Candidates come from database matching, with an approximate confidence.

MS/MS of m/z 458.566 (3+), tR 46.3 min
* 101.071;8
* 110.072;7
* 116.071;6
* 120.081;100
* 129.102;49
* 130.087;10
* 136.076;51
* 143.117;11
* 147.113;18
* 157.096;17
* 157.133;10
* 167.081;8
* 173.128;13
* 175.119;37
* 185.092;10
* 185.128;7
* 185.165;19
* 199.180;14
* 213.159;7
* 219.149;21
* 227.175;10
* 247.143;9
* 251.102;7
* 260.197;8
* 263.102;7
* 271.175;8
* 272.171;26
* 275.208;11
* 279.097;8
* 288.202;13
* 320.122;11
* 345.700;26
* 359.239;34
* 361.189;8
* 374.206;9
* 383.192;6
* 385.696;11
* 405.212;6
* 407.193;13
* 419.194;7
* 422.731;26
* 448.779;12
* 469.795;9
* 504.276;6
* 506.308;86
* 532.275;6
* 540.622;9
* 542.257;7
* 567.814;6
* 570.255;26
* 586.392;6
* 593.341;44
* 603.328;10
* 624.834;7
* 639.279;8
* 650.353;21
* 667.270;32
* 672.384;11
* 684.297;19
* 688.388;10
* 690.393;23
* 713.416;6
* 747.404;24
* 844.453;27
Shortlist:
1) KYDYNPSFAIR | 99%
Elemental formula: C64H92N16O18
Explained intensity: 54%
Bonds covered: 8 of 10
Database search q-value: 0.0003
Protein: 5'-nucleotidase domain-containing protein 2 (NT5DC2, Q9H857)
Residues: 109-119
Protein's organism: Homo sapiens
Residues the ladder does not order: K1-D3
What each peak is: 120.081 = immonium F | 136.076 = immonium Y | 157.096 = internal-PS-28 | 157.133 = internal-AI-28 | 167.081 = internal-PS-18 | 175.119 = y_1 | 185.092 = internal-PS | 185.128 = internal-AI | 251.102 = internal-YD-28 | 271.175 = y_2-17 | 279.097 = internal-YD | 288.202 = y_2 | 345.700 = y_6^2+ | 359.239 = y_3 | 407.193 = b_3 | 506.308 = y_4 | 542.257 = a_4 | 570.255 = b_4 | 593.341 = y_5 | 667.270 = b_5-17 | 672.384 = y_6-18 | 684.297 = b_5 | 690.393 = y_6
Looks chimeric with: VFDGIPPPYDKK [z=3] - 147.113 = y_1 | 247.143 = b_2 | 275.208 = y_2 | 419.194 = b_4 | 532.275 = b_5 | 650.353 = y_5 | 747.404 = y_6 | 844.453 = y_7

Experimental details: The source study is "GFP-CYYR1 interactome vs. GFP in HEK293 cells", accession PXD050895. The sample derives from Homo sapiens. Proteolytic enzyme: trypsin. MS/MS on Q Exactive HF-X, fragmentation by HCD.